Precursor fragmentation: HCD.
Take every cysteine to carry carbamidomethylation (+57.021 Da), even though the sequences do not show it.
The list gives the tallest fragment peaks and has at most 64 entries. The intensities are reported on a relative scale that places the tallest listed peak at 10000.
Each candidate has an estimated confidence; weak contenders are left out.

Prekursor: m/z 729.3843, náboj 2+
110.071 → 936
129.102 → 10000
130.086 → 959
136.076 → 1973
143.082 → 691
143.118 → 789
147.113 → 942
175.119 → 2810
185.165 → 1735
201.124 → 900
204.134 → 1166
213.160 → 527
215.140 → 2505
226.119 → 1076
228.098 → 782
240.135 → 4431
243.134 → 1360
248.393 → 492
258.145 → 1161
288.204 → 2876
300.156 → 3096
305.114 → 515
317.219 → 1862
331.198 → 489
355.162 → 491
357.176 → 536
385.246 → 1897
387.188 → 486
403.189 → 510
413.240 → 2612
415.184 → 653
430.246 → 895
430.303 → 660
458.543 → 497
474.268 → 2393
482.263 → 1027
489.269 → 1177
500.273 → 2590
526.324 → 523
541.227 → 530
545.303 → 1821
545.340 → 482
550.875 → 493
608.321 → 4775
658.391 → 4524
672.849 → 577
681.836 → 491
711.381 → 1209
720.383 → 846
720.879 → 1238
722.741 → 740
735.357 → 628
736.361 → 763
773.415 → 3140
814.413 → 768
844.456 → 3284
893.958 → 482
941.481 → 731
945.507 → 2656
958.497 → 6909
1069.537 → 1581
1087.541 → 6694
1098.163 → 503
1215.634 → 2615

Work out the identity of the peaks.
m/z 175.119: y1
m/z 215.140: a2
m/z 240.135: internal EK-H2O
m/z 243.134: b2
m/z 258.145: internal EK
m/z 288.204: y2
m/z 300.156: internal ADL
m/z 357.176: internal DLAG
m/z 387.188: internal EKE
m/z 474.268: y4
m/z 482.263: b4-H2O
m/z 500.273: b4
m/z 545.303: y5
m/z 608.321: y11++
m/z 658.391: y6
m/z 672.849: y12++
m/z 720.383: precursor-H2O++
m/z 720.879: precursor-H2O++ M+1
m/z 773.415: y7
m/z 844.456: y8
m/z 958.497: y9
m/z 1069.537: y10-H2O
m/z 1087.541: y10
m/z 1215.634: y11

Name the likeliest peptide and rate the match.
LEKENADLAGELR (0.99)

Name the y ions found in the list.
y1, y2, y4, y5, y6, y7, y8, y9, y10, y11 and y12.

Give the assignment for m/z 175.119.
Assignment for m/z 175.119: y1, i.e. the last residue (R), charge 1+.

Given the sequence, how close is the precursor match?
Against the calculated m/z of 729.3834, the error is +1.3 ppm.